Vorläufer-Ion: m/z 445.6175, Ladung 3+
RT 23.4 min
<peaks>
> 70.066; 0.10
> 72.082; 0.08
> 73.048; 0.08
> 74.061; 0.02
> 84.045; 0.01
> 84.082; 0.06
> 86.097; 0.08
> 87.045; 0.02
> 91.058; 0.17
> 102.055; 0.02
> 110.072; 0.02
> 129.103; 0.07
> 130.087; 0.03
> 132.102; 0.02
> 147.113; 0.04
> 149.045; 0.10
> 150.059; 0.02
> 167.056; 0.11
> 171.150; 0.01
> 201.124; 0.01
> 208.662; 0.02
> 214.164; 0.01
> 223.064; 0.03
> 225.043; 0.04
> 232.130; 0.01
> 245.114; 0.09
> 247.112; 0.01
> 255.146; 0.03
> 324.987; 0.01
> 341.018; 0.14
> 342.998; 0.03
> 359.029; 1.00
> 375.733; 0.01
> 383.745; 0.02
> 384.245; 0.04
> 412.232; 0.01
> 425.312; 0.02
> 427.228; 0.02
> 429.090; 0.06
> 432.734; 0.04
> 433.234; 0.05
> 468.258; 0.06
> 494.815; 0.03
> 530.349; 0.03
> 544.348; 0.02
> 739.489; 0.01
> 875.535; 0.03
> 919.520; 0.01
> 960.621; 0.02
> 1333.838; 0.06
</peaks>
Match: RILARHQLVTK
Probability: 90%
Explained intensity: 16% | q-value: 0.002 | Neutral mass: 1333.831 Da
Assigned peaks: immonium V at 72.082; y1²⁺ at 74.061; immonium Q-NH3 at 84.045; immonium K-NH3 at 84.082; immonium L/I at 86.097; immonium H at 110.072; y1-H2O at 129.103; y1-NH3 at 130.087; y1 at 147.113; b8²⁺ at 494.815; b9²⁺ at 544.348; b7 at 875.535

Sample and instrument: The biological material was derived from Homo sapiens. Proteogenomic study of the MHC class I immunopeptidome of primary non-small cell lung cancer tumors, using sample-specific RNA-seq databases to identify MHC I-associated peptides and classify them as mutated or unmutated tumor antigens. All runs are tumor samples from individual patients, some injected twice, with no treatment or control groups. Experimental condition: material: lung tumor tissue; clinical group: non-small cell lung carcinoma; extract: MHC class I immunoprecipitation (W6/32), eluted peptides. Keep in mind that nobody digested this sample with a protease before measuring it. MS instrument: orbitrap.